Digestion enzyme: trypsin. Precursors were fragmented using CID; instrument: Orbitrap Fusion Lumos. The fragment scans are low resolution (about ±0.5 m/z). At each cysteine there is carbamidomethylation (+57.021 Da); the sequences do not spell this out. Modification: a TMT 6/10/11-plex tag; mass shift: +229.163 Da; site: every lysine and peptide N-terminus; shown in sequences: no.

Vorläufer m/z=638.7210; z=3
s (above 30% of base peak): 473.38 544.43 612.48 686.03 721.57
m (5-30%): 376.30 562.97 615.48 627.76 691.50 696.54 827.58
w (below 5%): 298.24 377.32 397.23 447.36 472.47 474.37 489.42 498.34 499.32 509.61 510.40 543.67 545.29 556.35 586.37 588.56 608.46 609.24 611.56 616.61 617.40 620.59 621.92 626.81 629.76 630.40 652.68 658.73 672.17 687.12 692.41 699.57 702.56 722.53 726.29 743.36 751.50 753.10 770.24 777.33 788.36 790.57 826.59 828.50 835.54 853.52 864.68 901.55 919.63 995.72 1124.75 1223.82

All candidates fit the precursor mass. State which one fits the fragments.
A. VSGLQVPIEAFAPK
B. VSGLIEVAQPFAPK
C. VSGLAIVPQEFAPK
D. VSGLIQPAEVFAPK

Which one? D, VSGLIQPAEVFAPK. The b and y ion matches total 7 for A, 12 for B, 10 for C and 14 for D.

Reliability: 0.99
Assigned peaks: y1 (376.30) | y3 (544.43) | y4 (691.50) | y5 (790.57) | b5 (699.57) | b6 (827.58) | b8 2+ (498.34) | b9 (1124.75) | b9 2+ (562.97) | b10 (1223.82) | b10 2+ (612.48) | b11 2+ (686.03) | y6-H2O (901.55) | y2 or b3 (473.38) | y11 2+ or b12 2+ (721.57) | y1 M+1 (377.32) | y3 M+1 (545.29) | y4 M+1 (692.41) | b6 M+1 (828.50)